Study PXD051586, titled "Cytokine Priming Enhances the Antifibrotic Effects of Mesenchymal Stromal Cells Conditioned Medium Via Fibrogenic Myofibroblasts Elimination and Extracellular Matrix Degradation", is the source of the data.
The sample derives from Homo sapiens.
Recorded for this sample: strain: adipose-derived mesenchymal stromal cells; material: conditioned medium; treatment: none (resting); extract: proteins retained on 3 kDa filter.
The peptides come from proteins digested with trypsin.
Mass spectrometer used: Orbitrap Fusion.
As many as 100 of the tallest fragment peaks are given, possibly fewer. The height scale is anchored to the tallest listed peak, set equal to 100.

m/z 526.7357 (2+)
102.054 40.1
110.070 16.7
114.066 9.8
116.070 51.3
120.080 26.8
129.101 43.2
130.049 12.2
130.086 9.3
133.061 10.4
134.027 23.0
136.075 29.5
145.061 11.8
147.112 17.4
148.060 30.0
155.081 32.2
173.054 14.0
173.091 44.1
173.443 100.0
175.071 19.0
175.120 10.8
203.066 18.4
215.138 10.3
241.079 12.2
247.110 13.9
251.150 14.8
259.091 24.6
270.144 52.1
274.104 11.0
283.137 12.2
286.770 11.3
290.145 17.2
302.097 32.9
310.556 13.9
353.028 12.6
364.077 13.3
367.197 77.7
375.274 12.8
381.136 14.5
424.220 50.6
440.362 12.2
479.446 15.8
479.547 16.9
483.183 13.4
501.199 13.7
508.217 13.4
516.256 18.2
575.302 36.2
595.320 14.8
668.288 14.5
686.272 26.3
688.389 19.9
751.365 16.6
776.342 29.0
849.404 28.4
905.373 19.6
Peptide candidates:
1. DGEAGAQGPPGP [confident, 99%]
PTMs: none
Molecular formula: C43H65N13O18
Theoretical neutral mass: 1051.4571 Da
Matched intensity: 39%
Backbone bonds with an ion: 8 of 11
Organism: Homo sapiens
Termini: one end was not made by the enzyme
Stretches of unproven order: D1-G2, A4-A6
Peaks accounted for:
Imm-E	102.054
y1	116.070
a2	145.061
y2-H2O	155.081
b2	173.054
y2	173.091
y3	270.144
a3	274.104
internal QGP	283.137
b3	302.097
y4	367.197
y5	424.220
b6-H2O	483.183
b6	501.199
b8	686.272
y9	751.365